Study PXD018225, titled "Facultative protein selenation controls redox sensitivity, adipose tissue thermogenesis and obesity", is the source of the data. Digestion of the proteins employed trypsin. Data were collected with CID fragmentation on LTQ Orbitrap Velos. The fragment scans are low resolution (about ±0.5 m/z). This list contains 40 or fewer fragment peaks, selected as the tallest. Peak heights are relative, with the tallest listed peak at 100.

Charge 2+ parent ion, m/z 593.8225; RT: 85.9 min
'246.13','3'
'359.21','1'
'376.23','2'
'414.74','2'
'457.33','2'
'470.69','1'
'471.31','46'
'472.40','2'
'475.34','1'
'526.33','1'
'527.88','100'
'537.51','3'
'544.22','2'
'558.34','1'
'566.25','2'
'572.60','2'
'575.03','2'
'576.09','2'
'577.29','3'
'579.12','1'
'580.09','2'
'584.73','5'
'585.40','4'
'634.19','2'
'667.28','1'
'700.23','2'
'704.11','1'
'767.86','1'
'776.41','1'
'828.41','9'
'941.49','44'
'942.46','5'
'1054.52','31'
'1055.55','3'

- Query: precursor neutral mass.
  The m/z less the proton mass (1.00728), all multiplied by 2, is 1185.630 Da.

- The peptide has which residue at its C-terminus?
  Residue: asparagine (N).

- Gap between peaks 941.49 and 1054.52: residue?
  A difference of 113.03 is observed; it matches leucine or isoleucine (L/I), residue mass 113.08.

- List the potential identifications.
  [+229.1629]-EIC[+125.0477]QLLN 0.99

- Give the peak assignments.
  246.13  y2
941.49  b5
1054.52  b6
828.41  y6 or b4
584.73  prec-H2O++
942.46  b5 isotope
1055.55  b6 isotope

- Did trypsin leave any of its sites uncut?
  No site was missed.